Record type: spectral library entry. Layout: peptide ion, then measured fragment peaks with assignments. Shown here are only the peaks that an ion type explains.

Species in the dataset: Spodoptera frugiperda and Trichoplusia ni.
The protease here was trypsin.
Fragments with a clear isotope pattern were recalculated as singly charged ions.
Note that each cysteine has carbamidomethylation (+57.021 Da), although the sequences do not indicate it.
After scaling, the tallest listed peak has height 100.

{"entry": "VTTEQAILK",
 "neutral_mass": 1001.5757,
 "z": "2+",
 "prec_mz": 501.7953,
 "moz": [129.10,130.09,147.11,173.13,183.11,201.12,260.20,313.19,329.15,359.16,373.28,430.19,444.32,572.38,683.41,701.42,802.47,903.52],
 "I": [66,56,88,100,28,44,37,13,12,21,17,49,19,19,14,23,49,23],
 "ann": ["y1-18","y1-17","y1","a2","b2-18","b2","y2","int(QAI)","int(EQA)","int(TEQ)","y3","int(TEQA)","y4","y5","y6-18","y6","y7","y8"]}
Estimated confidence: very high

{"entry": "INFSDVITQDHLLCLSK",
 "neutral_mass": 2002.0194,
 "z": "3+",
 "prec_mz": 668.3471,
 "moz": [110.07,120.08,129.10,130.09,133.04,147.11,187.11,200.14,203.07,207.11,211.11,215.10,215.14,216.13,217.10,228.13,234.12,234.15,235.11,262.12,302.13,332.12,347.23,350.13,375.20,449.20,464.18,482.20,507.26,620.34,733.43,870.49,985.51,1095.56,1096.55,1113.57,1196.60,1214.62,1309.69,1327.70,1426.77,1541.80,1628.83,1775.89],
 "I": [7,59,19,12,5,21,15,17,7,9,30,10,6,8,9,81,29,33,7,19,34,21,15,37,6,14,11,5,29,24,15,31,26,11,11,15,14,100,7,49,9,11,17,6],
 "ann": ["Imm-H","Imm-F","y1-18","y1-17","Imm-C(cam)","y1","int(DV-28)","a2","int(SD)","int(FS-28)","b2-17","int(DV)","int(IT)","y2-18","int(FS-18)","b2","int(NF-28)","y2","int(FS)","int(NF)","int(SDV)","int(FSD-18)","y3","int(FSD)","b3","int(FSDV)","int(NFSD)","int(TQDH)","y4","y5","y6","y7","y8","y9-18","y9-17","y9","y10-18","y10","y11-18","y11","y12","y13","y14","y15"]}
Estimated confidence: very high

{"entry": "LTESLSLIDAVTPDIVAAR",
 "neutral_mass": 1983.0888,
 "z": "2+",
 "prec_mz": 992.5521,
 "moz": [173.13,175.12,197.13,201.12,213.09,215.14,231.10,296.20,300.12,314.21,317.19,318.13,326.17,413.20,416.26,431.21,526.29,529.34,613.32,631.33,726.40,741.42,744.41,842.47,941.54,1012.58,1127.60,1240.69,1353.77,1440.80],
 "I": [7,32,14,14,9,16,8,14,20,6,8,10,20,25,8,11,12,48,14,9,9,40,7,51,38,62,100,69,27,42],
 "ann": ["int(SL-28)","y1","b2-18","int(SL)","int(PD)","b2","int(TE)","int(LSL-18)","int(TES-18)","int(LSL)","y3","int(TES)","b3-18","b4-18","y4","b4","b5-18","y5","b6-18","b6","b7-18","y7","b7","y8","y9","y10","y11","y12","y13","y14"]}
Estimated confidence: very high

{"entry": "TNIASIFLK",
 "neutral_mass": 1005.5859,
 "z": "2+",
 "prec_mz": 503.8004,
 "moz": [120.08,129.10,130.09,147.11,188.10,198.09,199.07,216.10,254.15,260.20,272.16,312.15,329.18,348.19,407.27,419.23,520.35,607.38,678.42,791.50],
 "I": [47,22,14,32,10,7,13,100,27,29,17,5,12,19,33,15,7,26,42,16],
 "ann": ["Imm-F","y1-18","y1-17","y1","a2","b2-18","b2-17","b2","int(IAS-18)","y2","int(IAS)","b3-17","b3","int(SIF)","y3","int(ASIF)","y4","y5","y6","y7"]}
Estimated confidence: very high